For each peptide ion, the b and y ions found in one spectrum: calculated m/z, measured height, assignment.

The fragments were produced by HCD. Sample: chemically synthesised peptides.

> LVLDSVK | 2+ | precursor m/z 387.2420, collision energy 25
147.113, 3.0 <y1>
213.160, 20.0 <b2>
246.181, 2.0 <y2>
333.213, 8.0 <y3>
448.240, 8.0 <y4>
561.324, 100.0 <y5>
660.393, 23.0 <y6>

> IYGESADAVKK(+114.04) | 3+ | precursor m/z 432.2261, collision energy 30
131.081, 19.0 <y1^2>
261.156, 36.0 <y1>
277.155, 40.0 <b2>
280.182, 1.0 <y4^2>
334.176, 8.0 <b3>
337.695, 2.0 <y5^2>
373.214, 2.0 <y6^2>
389.251, 100.0 <y2>
416.730, 5.0 <y7^2>
481.251, 11.0 <y8^2>
488.319, 43.0 <y3>
509.762, 3.0 <y9^2>
550.251, 4.0 <b5>
559.356, 53.0 <y4>
591.293, 6.0 <y10^2>
621.288, 1.0 <b6>
674.383, 88.0 <y5>
736.315, 3.0 <b7>
745.420, 43.0 <y6>
832.452, 66.0 <y7>
961.495, 18.0 <y8>
1018.516, 17.0 <y9>

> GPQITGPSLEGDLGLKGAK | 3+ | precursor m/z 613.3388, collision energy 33
147.113, 14.0 <y1>
155.081, 41.0 <b2>
218.150, 5.0 <y2>
275.171, 35.0 <y3>
283.140, 67.0 <b3>
343.732, 11.0 <y7^2>
396.224, 18.0 <b4>
403.266, 26.0 <y4>
429.756, 10.0 <y9^2>
494.277, 6.0 <y10^2>
497.272, 15.0 <b5>
516.350, 8.0 <y5>
550.819, 10.0 <y11^2>
554.293, 8.0 <b6>
573.372, 47.0 <y6>
594.335, 11.0 <y12^2>
642.862, 75.0 <y13^2>
671.372, 66.0 <y14^2>
686.456, 42.0 <y7>
721.896, 70.0 <y15^2>
738.378, 9.0 <b8>
778.438, 18.0 <y16^2>
801.483, 15.0 <y8>
842.467, 9.0 <y17^2>
851.462, 5.0 <b9>
858.504, 100.0 <y9>
980.505, 1.0 <b10>
987.547, 76.0 <y10>
1100.631, 24.0 <y11>
1152.553, 2.0 <b12>
1187.663, 21.0 <y12>
1284.716, 7.0 <y13>
1341.737, 8.0 <y14>
1442.785, 5.0 <y15>

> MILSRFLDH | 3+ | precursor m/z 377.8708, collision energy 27
156.077, 58.0 <y1>
245.132, 6.0 <b2>
271.104, 16.0 <y2>
344.182, 1.0 <y5^2>
384.188, 2.0 <y3>
387.698, 13.0 <y6^2>
444.240, 100.0 <y7^2>
445.248, 7.0 <b4>
500.782, 40.0 <y8^2>
531.256, 3.0 <y4>
687.357, 2.0 <y5>
774.389, 17.0 <y6>
887.473, 10.0 <y7>

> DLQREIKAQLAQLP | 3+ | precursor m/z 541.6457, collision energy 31
116.071, 100.0 <y1>
229.118, 3.0 <b2>
229.155, 12.0 <y2>
513.278, 4.0 <b4>
541.801, 20.0 <b9^2>
598.343, 17.0 <b10^2>
633.862, 18.0 <b11^2>
697.891, 25.0 <b12^2>
740.430, 10.0 <y7>
754.433, 6.0 <b13^2>
755.405, 41.0 <b6>
868.525, 2.0 <y8>
883.500, 6.0 <b7>
954.537, 5.0 <b8>
1082.595, 5.0 <b9>
1195.679, 3.0 <b10>

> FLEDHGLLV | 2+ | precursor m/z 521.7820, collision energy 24
118.086, 45.0 <y1>
231.170, 50.0 <y2>
261.160, 36.0 <b2>
390.202, 3.0 <b3>
406.701, 18.0 <b7^2>
448.248, 3.0 <y8^2>
463.243, 39.0 <b8^2>
538.335, 3.0 <y5>
642.288, 3.0 <b5>
653.362, 8.0 <y6>
699.310, 6.0 <b6>
782.404, 72.0 <y7>
812.394, 100.0 <b7>
895.488, 15.0 <y8>
925.478, 76.0 <b8>

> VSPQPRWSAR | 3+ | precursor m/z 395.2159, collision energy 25
175.119, 2.0 <y1>
187.108, 9.0 <b2>
333.188, 24.0 <y3>
386.714, 15.0 <y6^2>
450.744, 5.0 <y7^2>
499.270, 100.0 <y8^2>
542.786, 36.0 <y9^2>

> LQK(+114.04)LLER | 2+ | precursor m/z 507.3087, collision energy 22
175.119, 23.0 <y1>
242.150, 52.0 <b2>
304.162, 14.0 <y2>
386.737, 13.0 <y5^2>
417.246, 14.0 <y3>
450.767, 36.0 <y6^2>
484.288, 26.0 <b3>
530.330, 68.0 <y4>
597.372, 11.0 <b4>
710.456, 7.0 <b5>
772.468, 100.0 <y5>
839.499, 8.0 <b6>
900.526, 5.0 <y6>

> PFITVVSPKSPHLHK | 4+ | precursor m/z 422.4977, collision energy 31
147.113, 48.0 <y1>
245.128, 92.0 <b2>
284.172, 34.0 <y2>
315.187, 7.0 <y8^3>
344.198, 25.0 <y9^3>
358.213, 60.0 <b3>
397.256, 21.0 <y3>
423.751, 21.0 <y7^2>
459.260, 72.0 <b4>
472.277, 100.0 <y8^2>
515.793, 87.0 <y9^2>
534.315, 7.0 <y4>
558.329, 39.0 <b5>
565.327, 31.0 <y10^2>
614.862, 5.0 <y11^2>
631.367, 37.0 <y5>
657.397, 15.0 <b6>
665.385, 54.0 <y12^2>
718.399, 53.0 <y6>
846.494, 25.0 <y7>
943.547, 27.0 <y8>
1030.579, 13.0 <y9>

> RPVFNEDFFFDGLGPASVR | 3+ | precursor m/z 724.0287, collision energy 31
175.119, 8.0 <y1>
254.161, 2.0 <b2>
265.158, 11.0 <y5^2>
274.187, 4.0 <y2>
293.669, 3.0 <y6^2>
353.230, 4.0 <b3>
361.219, 6.0 <y3>
372.195, 1.0 <b6^2>
429.709, 8.0 <b7^2>
432.257, 6.0 <y4>
500.298, 4.0 <b4>
503.243, 7.0 <b8^2>
529.309, 47.0 <y5>
576.777, 5.0 <b9^2>
586.331, 100.0 <y6>
614.341, 3.0 <b5>
650.311, 2.0 <b10^2>
699.415, 11.0 <y7>
707.825, 3.0 <b11^2>
736.336, 3.0 <b12^2>
743.383, 5.0 <b6>
756.436, 38.0 <y8>
858.410, 43.0 <b7>
871.463, 35.0 <y9>
1005.479, 44.0 <b8>
1007.489, 4.0 <y18^2>
1018.532, 19.0 <y10>
1152.547, 32.0 <b9>
1165.600, 4.0 <y11>
1299.616, 3.0 <b10>
1414.643, 3.0 <b11>
1471.664, 11.0 <b12>

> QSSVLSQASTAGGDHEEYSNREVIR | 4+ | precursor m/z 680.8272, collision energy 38
175.119, 35.0 <y1>
216.098, 40.0 <b2>
387.271, 9.0 <y3>
402.198, 5.0 <b4>
477.904, 5.0 <y11^3>
518.780, 5.0 <y8^2>
554.261, 10.0 <y14^3>
583.302, 10.0 <y9^2>
647.823, 10.0 <y10^2>
716.352, 100.0 <y11^2>
802.377, 15.0 <y13^2>
830.887, 46.0 <y14^2>
866.406, 46.0 <y15^2>
916.930, 25.0 <y16^2>
960.446, 39.0 <y17^2>
995.964, 33.0 <y18^2>
1103.510, 6.0 <y20^2>